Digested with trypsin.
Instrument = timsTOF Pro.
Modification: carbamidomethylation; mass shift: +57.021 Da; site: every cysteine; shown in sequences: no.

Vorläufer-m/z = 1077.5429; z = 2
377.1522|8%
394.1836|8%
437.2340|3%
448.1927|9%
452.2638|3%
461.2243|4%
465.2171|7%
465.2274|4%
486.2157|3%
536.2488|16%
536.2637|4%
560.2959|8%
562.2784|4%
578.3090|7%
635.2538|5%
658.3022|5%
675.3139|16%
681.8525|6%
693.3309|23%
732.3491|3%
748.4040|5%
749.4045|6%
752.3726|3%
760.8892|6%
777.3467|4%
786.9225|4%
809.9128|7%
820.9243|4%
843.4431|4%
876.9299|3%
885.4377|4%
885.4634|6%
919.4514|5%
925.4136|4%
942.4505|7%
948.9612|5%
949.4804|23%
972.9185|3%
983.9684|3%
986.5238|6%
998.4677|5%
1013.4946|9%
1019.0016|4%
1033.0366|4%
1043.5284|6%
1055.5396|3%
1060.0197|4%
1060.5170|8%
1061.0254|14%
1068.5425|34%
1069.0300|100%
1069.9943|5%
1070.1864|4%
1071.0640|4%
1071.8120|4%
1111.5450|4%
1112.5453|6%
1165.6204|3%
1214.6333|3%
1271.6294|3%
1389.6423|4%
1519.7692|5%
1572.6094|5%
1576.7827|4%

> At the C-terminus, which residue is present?
That is lysine (K).

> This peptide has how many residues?
It has 19 residues.

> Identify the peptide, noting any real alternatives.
{"QQHAIDTFGIGTHLVTCQK": "99%"}

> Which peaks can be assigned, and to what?
377.1522 (b_3-NH3) | 394.1836 (b_3) | 448.1927 (b_4-NH3) | 465.2171 (b_4) | 536.2488 (y_4) | 560.2959 (b_5-H2O) | 578.3090 (b_5) | 675.3139 (b_6-H2O) | 693.3309 (b_6) | 748.4040 (y_6) | 777.3467 (b_7-NH3) | 809.9128 (b_15^2) | 885.4634 (y_7) | 949.4804 (y_17^2) | 986.5238 (y_8) | 998.4677 (b_9) | 1013.4946 (y_18^2) | 1043.5284 (y_9) | 1068.5425 (precursor-H2O^2) | 1069.0300 (precursor-NH3^2) | 1111.5450 (b_10) | 1389.6423 (b_13-NH3) | 1519.7692 (b_14) | 1576.7827 (y_14)

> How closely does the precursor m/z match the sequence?
Error in ppm: +1.1 (calculated m/z 1077.5417).

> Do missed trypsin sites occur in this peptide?
None were missed.